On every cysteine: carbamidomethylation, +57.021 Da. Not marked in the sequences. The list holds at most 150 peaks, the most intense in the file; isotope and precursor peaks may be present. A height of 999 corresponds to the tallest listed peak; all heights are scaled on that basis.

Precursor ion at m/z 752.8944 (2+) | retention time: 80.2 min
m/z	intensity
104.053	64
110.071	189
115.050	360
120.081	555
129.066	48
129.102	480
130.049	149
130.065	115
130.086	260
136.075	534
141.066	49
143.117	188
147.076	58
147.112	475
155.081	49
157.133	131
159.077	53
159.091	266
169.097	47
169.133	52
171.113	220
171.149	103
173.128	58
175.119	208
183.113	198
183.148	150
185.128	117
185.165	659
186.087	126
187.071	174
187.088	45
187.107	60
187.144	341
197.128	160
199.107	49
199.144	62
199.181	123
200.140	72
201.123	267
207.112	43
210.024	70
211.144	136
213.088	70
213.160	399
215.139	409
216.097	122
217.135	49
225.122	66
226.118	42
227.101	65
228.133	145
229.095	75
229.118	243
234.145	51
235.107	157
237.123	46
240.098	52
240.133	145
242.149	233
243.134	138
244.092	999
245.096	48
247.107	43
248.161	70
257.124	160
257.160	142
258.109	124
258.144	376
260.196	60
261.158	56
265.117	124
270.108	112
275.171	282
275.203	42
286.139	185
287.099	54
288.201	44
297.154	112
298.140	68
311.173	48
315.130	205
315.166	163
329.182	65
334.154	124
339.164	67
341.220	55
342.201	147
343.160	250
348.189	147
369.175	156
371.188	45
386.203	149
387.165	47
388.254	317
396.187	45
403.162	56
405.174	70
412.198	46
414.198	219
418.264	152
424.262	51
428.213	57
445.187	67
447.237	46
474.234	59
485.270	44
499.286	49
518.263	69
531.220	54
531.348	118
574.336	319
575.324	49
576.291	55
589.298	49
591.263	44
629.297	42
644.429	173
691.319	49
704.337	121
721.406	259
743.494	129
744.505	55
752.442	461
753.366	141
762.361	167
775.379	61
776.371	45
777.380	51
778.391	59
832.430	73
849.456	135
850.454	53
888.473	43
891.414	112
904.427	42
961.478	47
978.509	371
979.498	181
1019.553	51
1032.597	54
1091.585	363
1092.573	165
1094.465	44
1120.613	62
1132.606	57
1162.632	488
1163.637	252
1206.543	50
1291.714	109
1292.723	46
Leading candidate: GGEVALEQFWIQK (confident, 99%)
Calculated monoisotopic mass: 1503.7722 Da
Explained intensity: 39%
Bond coverage: 11 of 12
Order not shown by the fragments: none
Matched peaks:
244.092	b3
120.081	imm. F
1162.632	y9
129.102	y1-H2O
147.112	y1
258.144	y2-NH3
978.509	y7
1091.585	y8
115.050	b2
574.336	y4
388.254	y3
275.171	y2
159.091	imm. W
130.086	y1-NH3
721.406	y5
1163.637	y9 isotope
343.160	b4
414.198	b5
286.139	internal GEV
315.166	a4
386.203	a5
257.160	y2-H2O
849.456	y6
216.097	a3
832.430	y6-NH3
405.174	internal EQF
518.263	internal LEQF
850.454	y6 isotope
245.096	b3 isotope
387.165	internal EQF-H2O
961.478	y7-NH3
447.237	internal FWI
396.187	b5-H2O

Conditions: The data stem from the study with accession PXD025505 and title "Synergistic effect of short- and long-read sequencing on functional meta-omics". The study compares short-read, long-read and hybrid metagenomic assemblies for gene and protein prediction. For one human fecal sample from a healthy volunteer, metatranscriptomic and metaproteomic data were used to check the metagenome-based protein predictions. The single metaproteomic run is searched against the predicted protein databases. Sample details: organism: human gut metagenome; material: feces; clinical group: healthy; extract: protein fraction from sequential DNA/RNA/protein extraction, in-gel tryptic digest. The digest was prepared with trypsin. Recorded on Q Exactive HF.